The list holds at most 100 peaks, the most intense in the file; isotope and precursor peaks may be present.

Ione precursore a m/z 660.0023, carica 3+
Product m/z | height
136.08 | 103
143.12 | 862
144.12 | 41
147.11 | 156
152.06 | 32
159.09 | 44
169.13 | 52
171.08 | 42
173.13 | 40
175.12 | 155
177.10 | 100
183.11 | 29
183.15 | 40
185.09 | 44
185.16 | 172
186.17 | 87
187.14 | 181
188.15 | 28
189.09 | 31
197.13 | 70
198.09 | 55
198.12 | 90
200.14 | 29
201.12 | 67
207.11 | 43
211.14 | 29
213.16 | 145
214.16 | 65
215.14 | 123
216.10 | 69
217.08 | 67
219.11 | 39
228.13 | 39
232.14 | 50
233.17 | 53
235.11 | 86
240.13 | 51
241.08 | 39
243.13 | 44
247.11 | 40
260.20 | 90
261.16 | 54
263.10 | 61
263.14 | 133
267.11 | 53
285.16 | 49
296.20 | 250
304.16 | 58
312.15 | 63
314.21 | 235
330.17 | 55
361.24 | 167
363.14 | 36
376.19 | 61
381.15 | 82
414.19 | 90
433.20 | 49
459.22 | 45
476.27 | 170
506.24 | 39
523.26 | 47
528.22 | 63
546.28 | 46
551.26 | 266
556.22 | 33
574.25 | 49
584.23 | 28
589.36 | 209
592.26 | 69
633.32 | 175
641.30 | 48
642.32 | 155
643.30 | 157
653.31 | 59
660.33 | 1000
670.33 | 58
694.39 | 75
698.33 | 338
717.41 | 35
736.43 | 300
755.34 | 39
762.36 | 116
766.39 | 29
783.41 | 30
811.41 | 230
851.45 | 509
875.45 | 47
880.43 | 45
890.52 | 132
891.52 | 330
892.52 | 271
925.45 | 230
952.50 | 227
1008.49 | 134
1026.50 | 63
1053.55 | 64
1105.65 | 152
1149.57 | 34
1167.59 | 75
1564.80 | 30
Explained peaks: 143.12 a1+ | 851.45 y7+ | 698.33 b5+ | 736.43 y6+ | 551.26 b4+ | 811.41 b6+ | 925.45 b7+ | 952.50 y8+ | 589.36 y5+ | 187.14 internal-TI-CO | 476.27 y4+ | 361.24 y3+ | 147.11 y1+ | 1008.49 b8-H2O+ | 215.14 internal-TI | 260.20 y2+ | 235.11 internal-DF-CO | 381.15 internal-NEH | 1167.59 y10+ | 197.13 internal-TI-H2O | 216.10 internal-NT | 217.08 internal-TD | 1053.55 y9+ | 528.22 internal-NEHF | 312.15 internal-LDT-H2O | 1026.50 b8+ | 376.19 internal-DFL | 263.10 internal-DF | 670.33 a5+ | 330.17 internal-LDT | 198.09 internal-NT-H2O | 261.16 internal-FL | 233.17 internal-FL-CO | 267.11 internal-EH | 523.26 a4+ | 144.12 a1+ isotope | 228.13 internal-LN | 363.14 internal-NEH-H2O | 189.09 internal-TD-CO | 783.41 a6+ | 1564.80 y13+ | 200.14 internal-LN-CO | 188.15 internal-TI-CO isotope
Possible peptides: {"(cam)-LNEHFLNTTDFLDTIK": "55%", "LNE(cam)HFLNTTDFLDTIK": "10%", "LNEH(cam)FLNTTDFLDTIK": "5%"}
Measured neutral mass: 1976.985 Da

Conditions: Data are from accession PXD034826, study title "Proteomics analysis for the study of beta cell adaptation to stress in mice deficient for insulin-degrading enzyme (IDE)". Organism: Mus musculus. Conditions of this sample: strain: NOD; material: pancreatic islets. Protein digestion was performed with trypsin. Instrument: timsTOF. Charge deconvolution was applied to those fragments whose charge was readable.